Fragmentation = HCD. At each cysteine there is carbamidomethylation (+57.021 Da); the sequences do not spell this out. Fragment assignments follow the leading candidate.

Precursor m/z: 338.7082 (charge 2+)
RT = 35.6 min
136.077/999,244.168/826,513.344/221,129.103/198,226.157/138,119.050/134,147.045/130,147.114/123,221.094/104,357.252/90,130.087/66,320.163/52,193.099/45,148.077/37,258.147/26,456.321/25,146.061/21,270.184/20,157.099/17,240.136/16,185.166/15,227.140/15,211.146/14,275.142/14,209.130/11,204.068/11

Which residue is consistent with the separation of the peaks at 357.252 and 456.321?
gap=99.069; residue=valine (V); residue mass=99.068

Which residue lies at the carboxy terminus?
Lysine, symbol K.

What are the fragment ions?
y1-H2O = 129.103, y1-NH3 = 130.087, imm(Y) = 136.077, y1 = 147.114, GV internal = 157.099, a2 = 193.099, IP internal = 211.146, b2 = 221.094, y2-H2O = 226.157, y2-NH3 = 227.140, y2 = 244.168, GVI internal = 270.184, b3 = 320.163, y3 = 357.252, y4 = 456.321, y5 = 513.344

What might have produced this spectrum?
YGVIPK (99%)

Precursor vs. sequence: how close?
Error +9.3 ppm vs. calculated m/z 338.7051.

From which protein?
Ribonuclease T2 (RNASET2, O00584), residues 176 to 181; the same sequence is also encoded elsewhere (other genes: 1).

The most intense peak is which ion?
m/z 136.077 is assigned as imm(Y), that is, the immonium ion of tyrosine.

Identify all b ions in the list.
b2 and b3.